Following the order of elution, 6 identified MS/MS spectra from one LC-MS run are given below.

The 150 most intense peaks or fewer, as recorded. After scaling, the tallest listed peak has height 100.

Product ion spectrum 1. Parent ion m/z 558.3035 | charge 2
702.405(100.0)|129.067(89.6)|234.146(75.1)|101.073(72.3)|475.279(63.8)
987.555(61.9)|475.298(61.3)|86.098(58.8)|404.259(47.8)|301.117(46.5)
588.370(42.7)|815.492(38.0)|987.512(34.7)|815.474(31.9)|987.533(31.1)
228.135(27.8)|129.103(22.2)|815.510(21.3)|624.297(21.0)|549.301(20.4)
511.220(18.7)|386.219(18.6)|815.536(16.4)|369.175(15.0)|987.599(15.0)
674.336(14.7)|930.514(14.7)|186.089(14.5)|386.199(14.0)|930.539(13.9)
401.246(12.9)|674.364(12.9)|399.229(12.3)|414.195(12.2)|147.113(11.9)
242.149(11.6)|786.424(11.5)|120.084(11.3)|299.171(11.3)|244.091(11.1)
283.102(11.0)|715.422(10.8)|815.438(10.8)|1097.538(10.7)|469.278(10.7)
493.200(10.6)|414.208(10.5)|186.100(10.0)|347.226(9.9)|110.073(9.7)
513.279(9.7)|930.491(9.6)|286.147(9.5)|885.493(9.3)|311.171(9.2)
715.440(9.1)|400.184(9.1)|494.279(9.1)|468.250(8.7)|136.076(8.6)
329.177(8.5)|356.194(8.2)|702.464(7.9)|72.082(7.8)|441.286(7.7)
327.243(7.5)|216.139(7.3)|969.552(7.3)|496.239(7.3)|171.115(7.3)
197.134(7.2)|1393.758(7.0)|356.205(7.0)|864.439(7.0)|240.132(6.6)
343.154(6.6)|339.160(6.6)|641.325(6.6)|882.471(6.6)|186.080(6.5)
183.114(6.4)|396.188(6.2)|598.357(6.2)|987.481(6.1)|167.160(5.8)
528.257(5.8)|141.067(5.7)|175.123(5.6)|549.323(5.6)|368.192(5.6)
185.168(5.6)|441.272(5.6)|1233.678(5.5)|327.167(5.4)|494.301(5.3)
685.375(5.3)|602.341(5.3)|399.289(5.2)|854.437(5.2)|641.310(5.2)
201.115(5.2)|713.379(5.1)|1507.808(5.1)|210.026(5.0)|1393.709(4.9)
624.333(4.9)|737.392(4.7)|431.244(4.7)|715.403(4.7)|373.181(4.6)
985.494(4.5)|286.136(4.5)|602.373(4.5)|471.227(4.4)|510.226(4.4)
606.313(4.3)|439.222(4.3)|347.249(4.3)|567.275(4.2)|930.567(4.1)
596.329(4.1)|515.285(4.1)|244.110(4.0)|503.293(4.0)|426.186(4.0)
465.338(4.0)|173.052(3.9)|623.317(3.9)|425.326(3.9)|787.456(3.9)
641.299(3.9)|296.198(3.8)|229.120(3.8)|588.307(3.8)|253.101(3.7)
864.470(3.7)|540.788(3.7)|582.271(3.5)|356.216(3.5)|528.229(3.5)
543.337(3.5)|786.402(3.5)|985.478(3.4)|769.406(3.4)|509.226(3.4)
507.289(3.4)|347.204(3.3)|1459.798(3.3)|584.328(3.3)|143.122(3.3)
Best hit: GAGDLNIAGISK
Probability: 99%
PTMs: none; Neutral mass: 1114.592 Da
Marked peaks: y1 = 147.113, y2 = 234.146, y3 = 347.226, y5 = 475.279, y6 = 588.370, y7 = 702.405, y8 = 815.492, y9 = 930.514, y10 = 987.555, y10++ = 494.279, b2 = 129.067, b3 = 186.089, b4 = 301.117, b5 = 414.195, b7 = 641.325, b10 = 882.471, y1-H2O = 129.103, y7-NH3 = 685.375, y10-H2O = 969.552, b4-H2O = 283.102, b5-H2O = 396.188, b6-H2O = 510.226, b6-NH3 = 511.220, b7-H2O = 623.317, b7-NH3 = 624.297, b10-H2O = 864.470, a2 = 101.073, prec-H2O++ = 549.301, internal LN = 228.135, internal DL = 229.120, internal IAG = 242.149, internal AGD = 244.091, internal NIA = 299.171, internal NIAG = 356.194, internal GDLN = 400.184, L/I immonium = 86.098

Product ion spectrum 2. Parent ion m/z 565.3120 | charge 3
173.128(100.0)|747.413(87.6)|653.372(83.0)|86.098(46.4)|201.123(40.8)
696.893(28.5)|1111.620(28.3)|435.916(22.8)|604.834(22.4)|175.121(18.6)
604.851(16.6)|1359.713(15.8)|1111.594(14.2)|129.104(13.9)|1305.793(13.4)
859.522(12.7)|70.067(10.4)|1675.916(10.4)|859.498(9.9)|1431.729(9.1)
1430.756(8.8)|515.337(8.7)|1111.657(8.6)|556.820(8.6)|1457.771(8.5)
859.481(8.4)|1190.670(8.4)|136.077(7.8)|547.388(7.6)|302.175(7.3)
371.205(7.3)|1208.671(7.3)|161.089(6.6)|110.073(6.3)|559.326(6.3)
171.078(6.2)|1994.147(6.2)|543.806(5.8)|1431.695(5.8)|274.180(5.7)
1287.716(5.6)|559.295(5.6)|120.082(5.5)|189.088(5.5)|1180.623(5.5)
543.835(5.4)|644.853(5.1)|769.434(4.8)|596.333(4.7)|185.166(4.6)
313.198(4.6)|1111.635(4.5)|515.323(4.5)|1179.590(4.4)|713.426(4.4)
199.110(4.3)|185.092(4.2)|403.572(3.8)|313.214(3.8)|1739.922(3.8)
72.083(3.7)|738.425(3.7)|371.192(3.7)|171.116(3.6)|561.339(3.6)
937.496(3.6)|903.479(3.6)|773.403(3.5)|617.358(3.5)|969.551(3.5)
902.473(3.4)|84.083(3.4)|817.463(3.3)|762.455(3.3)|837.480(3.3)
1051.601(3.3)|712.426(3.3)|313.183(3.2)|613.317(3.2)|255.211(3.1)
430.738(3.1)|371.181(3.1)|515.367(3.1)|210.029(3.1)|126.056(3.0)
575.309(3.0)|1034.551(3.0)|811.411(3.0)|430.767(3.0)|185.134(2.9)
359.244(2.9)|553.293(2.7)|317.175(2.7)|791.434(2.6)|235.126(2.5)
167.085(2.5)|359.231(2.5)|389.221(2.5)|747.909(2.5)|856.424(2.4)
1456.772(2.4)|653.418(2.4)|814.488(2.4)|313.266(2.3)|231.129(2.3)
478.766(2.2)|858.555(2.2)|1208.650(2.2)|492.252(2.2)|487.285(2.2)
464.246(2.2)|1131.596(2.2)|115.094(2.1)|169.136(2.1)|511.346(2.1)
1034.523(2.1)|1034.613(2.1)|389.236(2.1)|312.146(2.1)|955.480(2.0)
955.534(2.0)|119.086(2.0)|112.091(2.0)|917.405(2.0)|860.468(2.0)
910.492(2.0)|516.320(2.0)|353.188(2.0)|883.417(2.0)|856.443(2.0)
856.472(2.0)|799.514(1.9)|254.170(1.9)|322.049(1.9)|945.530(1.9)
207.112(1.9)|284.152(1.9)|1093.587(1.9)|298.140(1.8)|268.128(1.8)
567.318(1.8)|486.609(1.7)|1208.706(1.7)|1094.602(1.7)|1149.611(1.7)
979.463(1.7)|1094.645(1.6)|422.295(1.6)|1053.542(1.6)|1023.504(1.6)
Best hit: SITSPPPAEALDALRR
Probability: 90%
PTMs: none; Neutral mass: 1692.914 Da
Marked peaks: y1 = 175.121, y4 = 515.337, y7 = 814.488, y10 = 1111.620, y11 = 1208.671, y11++ = 604.834, y12++ = 653.372, y13++ = 696.893, y14++ = 747.413, b2 = 201.123, b3 = 302.175, b12 = 1179.590, y11-H2O = 1190.670, y11-NH3++ = 596.333, y12-H2O = 1287.716, y12-NH3++ = 644.853, b4-H2O = 371.192, a2 = 173.128, a3 = 274.180, internal TS-H2O = 171.078, internal SP = 185.092, internal TS = 189.088, internal PAE = 298.140, P immonium = 70.067, L/I immonium = 86.098, y14++ 13C = 747.909

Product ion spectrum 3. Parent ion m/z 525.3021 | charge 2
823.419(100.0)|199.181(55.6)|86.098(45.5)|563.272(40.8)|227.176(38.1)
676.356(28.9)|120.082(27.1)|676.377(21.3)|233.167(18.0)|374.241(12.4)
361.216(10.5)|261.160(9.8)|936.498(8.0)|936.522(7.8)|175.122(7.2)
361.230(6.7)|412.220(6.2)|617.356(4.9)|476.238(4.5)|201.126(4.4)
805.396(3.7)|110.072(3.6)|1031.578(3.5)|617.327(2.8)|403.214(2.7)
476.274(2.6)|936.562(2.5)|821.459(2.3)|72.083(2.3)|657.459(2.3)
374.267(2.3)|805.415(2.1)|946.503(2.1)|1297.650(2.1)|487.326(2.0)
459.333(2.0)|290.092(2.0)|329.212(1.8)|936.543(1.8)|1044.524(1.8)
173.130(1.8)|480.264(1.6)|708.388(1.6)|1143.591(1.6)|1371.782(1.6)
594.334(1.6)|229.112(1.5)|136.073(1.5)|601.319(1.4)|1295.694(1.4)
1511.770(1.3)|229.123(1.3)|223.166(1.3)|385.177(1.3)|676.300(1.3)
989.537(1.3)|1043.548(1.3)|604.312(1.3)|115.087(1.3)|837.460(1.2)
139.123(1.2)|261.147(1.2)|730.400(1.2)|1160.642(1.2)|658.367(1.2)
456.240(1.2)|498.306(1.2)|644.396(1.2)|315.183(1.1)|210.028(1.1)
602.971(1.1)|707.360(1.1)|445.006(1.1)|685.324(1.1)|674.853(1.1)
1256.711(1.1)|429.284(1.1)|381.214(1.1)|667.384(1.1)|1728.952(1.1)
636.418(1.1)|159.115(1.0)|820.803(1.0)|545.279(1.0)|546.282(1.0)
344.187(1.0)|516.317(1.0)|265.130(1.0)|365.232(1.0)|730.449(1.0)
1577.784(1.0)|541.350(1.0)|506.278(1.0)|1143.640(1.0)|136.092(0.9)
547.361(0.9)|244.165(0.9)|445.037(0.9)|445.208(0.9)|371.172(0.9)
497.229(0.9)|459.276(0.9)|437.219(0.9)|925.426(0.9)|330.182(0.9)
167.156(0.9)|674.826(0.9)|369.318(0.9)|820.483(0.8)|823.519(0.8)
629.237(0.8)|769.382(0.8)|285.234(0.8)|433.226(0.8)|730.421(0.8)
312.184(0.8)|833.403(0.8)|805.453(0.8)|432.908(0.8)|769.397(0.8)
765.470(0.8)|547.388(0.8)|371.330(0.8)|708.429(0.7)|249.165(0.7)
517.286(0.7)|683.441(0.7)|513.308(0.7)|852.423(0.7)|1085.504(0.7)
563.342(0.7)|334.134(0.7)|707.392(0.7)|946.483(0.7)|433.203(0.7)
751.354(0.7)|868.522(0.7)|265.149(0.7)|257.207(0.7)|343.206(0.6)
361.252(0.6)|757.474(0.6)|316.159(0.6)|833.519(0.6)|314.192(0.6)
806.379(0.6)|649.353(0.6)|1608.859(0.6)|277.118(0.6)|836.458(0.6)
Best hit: LLFLSDSVR
Probability: 99%
PTMs: none; Neutral mass: 1048.590 Da
Marked peaks: y1 = 175.122, y3 = 361.216, y4 = 476.238, y5 = 563.272, y6 = 676.356, y7 = 823.419, y7++ = 412.220, y8 = 936.522, b2 = 227.176, b3 = 374.241, b4 = 487.326, y3-H2O = 343.206, y3-NH3 = 344.187, y7-H2O = 805.415, y7-H2O++ = 403.214, a2 = 199.181, a4 = 459.333, internal LF = 261.160, V immonium = 72.083, L/I immonium = 86.098, F immonium = 120.082

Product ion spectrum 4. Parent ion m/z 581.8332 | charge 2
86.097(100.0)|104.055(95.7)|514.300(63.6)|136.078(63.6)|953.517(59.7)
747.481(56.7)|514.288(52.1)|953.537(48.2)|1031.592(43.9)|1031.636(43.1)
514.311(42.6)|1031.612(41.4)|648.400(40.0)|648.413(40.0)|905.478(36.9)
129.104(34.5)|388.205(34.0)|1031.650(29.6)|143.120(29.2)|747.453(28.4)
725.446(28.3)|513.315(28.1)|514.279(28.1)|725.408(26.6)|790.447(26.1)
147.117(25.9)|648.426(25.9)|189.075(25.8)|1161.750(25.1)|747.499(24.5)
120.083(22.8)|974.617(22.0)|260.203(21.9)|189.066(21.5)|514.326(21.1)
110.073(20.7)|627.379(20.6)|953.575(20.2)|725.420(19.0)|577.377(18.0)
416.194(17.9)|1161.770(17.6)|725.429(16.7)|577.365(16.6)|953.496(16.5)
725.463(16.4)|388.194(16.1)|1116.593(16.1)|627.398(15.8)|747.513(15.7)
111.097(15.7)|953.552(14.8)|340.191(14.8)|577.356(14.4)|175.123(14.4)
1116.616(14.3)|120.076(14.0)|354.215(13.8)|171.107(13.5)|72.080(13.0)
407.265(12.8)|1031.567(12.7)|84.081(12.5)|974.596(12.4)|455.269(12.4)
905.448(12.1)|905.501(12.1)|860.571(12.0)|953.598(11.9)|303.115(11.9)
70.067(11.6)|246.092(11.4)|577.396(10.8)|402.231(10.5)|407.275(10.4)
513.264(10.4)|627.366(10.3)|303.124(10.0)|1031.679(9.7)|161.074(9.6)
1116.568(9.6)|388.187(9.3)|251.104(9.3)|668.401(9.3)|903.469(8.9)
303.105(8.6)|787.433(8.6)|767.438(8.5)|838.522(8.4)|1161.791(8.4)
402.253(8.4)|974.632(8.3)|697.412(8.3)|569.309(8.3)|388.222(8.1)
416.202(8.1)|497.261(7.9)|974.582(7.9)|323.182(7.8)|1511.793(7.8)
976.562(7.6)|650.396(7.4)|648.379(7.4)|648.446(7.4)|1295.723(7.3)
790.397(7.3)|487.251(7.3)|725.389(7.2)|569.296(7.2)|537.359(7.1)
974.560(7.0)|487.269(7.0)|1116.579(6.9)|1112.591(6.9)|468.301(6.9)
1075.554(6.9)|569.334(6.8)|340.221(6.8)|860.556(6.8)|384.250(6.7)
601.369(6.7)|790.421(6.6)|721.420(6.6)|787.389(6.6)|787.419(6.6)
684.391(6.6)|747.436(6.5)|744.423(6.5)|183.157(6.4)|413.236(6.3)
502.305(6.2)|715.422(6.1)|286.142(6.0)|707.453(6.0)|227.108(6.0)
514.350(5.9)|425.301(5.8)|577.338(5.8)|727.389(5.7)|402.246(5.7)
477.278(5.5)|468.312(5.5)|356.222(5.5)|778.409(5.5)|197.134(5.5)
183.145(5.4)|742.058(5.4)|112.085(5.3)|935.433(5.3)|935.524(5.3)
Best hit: MGGGLVAGLFLK
Probability: 99%
PTMs: none; Neutral mass: 1161.652 Da
Marked peaks: y3 = 407.265, y5 = 577.365, y6 = 648.413, y7 = 747.481, y8 = 860.571, y10 = 974.596, y11 = 1031.636, b2 = 189.066, b3 = 246.092, b4 = 303.115, b5 = 416.194, b10 = 903.469, y1-H2O = 129.104, b6-H2O = 497.261, a2 = 161.074, a5 = 388.205, V immonium = 72.080, K-NH3 immonium = 84.081, L/I immonium = 86.097, M immonium = 104.055, F immonium = 120.083

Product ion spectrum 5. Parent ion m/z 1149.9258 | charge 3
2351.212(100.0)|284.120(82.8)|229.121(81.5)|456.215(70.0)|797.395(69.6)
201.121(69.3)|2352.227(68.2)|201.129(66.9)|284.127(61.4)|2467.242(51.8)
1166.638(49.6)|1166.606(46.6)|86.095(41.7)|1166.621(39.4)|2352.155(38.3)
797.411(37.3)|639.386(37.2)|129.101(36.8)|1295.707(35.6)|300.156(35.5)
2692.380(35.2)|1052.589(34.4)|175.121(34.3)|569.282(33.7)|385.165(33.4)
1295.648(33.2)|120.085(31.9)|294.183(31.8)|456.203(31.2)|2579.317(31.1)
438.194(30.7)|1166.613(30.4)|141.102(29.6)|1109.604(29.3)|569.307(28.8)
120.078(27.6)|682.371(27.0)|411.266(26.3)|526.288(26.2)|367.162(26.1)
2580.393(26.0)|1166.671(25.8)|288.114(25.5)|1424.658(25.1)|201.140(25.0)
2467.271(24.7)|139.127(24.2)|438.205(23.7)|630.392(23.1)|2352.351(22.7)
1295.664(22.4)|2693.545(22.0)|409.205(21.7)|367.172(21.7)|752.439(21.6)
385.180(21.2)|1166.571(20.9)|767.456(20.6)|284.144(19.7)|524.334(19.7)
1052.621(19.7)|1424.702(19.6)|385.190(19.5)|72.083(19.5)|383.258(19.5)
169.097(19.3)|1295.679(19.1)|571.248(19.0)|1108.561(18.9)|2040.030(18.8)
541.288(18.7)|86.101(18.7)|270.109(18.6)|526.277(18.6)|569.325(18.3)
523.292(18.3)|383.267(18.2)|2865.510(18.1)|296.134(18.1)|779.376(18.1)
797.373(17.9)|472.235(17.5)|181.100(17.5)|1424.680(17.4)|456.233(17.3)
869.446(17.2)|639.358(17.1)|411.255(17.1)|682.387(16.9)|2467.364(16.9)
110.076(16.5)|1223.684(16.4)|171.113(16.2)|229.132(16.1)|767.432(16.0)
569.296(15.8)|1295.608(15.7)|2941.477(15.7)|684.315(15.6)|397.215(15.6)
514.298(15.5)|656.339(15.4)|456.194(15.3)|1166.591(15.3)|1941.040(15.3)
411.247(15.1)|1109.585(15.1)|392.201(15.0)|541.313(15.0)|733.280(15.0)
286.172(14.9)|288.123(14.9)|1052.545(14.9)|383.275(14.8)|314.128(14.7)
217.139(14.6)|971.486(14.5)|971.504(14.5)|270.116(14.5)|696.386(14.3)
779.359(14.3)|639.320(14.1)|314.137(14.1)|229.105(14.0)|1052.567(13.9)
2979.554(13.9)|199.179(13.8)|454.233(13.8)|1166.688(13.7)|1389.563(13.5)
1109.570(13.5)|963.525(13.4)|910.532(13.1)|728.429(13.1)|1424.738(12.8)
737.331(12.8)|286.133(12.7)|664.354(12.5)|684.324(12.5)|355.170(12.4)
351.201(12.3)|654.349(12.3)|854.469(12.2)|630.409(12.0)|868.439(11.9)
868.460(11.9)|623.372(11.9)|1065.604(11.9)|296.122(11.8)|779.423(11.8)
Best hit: DLAPADTALLDPTLVLGFVTEEGGPTSHSAILAR
Probability: 90%
PTMs: none; Neutral mass: 3446.756 Da
Marked peaks: y1 = 175.121, y6 = 630.392, y7 = 767.456, y8 = 854.469, y10 = 1052.589, y11 = 1109.604, y12 = 1166.621, y13 = 1295.664, y14 = 1424.702, y19++ = 971.504, y24 = 2467.271, y25 = 2580.393, y28 = 2865.510, b2 = 229.121, b3 = 300.156, b4 = 397.215, b7 = 684.315, b9 = 868.439, y2-NH3 = 229.132, y13-H2O++ = 639.320, y28-NH3++ = 1424.738, b8-H2O = 737.331, b10-H2O = 963.525, a2 = 201.121, internal HSA = 296.134, internal LVLG = 383.267, internal PADTAL = 569.296, V immonium = 72.083, L/I immonium = 86.095, F immonium = 120.078

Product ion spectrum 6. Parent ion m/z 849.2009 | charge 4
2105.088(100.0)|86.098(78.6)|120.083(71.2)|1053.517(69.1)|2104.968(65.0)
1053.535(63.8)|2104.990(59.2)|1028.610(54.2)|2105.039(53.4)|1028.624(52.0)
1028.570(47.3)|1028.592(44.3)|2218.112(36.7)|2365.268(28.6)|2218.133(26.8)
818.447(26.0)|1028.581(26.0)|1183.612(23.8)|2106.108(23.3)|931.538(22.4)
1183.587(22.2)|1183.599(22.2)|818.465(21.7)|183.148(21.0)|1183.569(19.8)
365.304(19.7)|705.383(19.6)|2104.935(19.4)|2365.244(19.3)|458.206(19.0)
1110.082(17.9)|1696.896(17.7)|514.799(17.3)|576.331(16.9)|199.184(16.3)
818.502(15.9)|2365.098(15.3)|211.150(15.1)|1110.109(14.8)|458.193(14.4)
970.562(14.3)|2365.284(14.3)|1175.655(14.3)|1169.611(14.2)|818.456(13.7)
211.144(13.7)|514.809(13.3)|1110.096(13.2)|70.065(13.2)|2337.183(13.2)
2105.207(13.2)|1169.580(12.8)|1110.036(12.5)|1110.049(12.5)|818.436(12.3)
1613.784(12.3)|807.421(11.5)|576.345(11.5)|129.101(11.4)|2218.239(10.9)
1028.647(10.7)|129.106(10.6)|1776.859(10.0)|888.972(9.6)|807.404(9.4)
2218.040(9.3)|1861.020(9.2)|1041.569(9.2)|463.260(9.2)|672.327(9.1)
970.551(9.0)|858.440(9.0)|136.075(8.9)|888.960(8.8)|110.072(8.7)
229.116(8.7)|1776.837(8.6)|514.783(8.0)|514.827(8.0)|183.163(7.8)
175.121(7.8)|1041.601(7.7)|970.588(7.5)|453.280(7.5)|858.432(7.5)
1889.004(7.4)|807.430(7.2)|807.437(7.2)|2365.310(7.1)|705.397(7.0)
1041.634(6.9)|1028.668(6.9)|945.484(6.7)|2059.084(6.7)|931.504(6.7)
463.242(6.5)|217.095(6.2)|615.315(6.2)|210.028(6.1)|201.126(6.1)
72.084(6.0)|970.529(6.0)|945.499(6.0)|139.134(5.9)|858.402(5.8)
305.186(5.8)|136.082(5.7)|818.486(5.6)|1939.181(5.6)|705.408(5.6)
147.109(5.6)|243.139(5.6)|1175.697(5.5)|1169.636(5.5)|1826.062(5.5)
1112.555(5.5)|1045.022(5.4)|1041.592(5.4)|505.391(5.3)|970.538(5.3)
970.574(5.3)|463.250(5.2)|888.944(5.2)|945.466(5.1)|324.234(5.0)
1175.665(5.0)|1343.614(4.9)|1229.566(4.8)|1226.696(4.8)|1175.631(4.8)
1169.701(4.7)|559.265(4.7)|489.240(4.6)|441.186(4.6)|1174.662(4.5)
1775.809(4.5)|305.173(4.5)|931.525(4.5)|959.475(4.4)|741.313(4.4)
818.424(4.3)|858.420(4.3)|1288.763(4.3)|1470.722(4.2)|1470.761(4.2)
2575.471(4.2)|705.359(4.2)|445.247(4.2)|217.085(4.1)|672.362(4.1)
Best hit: RGEDTISVTGNVLRDYLTDLFPILELGTSAK
Probability: 99%
PTMs: none; Neutral mass: 3392.774 Da
Marked peaks: y3 = 305.186, y5 = 463.260, y6 = 576.331, y7 = 705.383, y8 = 818.465, y9 = 931.538, y10 = 1028.592, y10++ = 514.799, y11 = 1175.655, y12 = 1288.763, b4 = 458.193, b6 = 672.327, b8 = 858.432, b9 = 959.475, b12++ = 615.315, b15++ = 807.421, b16 = 1776.859, b16++ = 888.960, b17++ = 945.484, b19++ = 1053.535, b20++ = 1110.082, b21++ = 1183.599, y1-H2O = 129.101, y2-NH3 = 201.126, y5-H2O = 445.247, b19-NH3++ = 1045.022, P immonium = 70.065, L/I immonium = 86.098, F immonium = 120.083, Y immonium = 136.075

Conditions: Sample source (organism): Streptomyces globisporus. Sample conditions: material: mycelium; setting: rhizosphere isolate of wild medicinal plants; medium: ISP-4 broth; time: 3 days growth; extract: intracellular proteins, tryptic digest. Enzymatic digestion was performed using trypsin. MS instrument: TripleTOF 5600.